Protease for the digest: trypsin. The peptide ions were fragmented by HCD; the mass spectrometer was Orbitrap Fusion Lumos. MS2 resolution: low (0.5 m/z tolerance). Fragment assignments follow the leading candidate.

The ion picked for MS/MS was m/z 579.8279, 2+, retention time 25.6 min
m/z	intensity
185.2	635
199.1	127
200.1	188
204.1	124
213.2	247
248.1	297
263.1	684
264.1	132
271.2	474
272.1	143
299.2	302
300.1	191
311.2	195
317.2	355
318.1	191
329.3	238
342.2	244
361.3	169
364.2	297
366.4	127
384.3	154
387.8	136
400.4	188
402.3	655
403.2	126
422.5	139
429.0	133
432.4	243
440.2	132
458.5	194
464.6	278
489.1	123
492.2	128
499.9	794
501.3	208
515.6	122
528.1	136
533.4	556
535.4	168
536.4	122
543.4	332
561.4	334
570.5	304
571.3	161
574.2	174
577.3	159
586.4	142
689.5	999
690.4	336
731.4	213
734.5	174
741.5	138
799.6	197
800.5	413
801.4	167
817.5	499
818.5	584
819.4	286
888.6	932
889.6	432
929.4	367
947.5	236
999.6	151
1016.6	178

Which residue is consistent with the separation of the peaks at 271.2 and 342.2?
The spacing of 71.0 matches alanine (A), whose residue mass is 71.0.

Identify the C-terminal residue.
The residue is lysine (K).

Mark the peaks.
| m/z | ion |
|---|---|
| 248.1 | y2 |
| 361.3 | y3 |
| 432.4 | y4 |
| 533.4 | y5 |
| 689.5 | y7 |
| 817.5 | y8 |
| 888.6 | y9 |
| 1016.6 | y10 |
| 271.2 | b3 |
| 342.2 | b4 |
| 999.6 | y10-NH3 |
| 690.4 | y7 iso1 |
| 889.6 | y9 iso1 |

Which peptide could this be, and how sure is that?
AAQAQGVTAITK, probability 0.99

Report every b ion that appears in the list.
b3 and b4.

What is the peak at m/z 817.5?
For m/z 817.5, the assignment is y8: the last 8 residues (QGVTAITK), charge 1+.

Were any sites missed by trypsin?
The peptide contains none.

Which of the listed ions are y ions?
y2, y3, y4, y5, y7, y8, y9 and y10.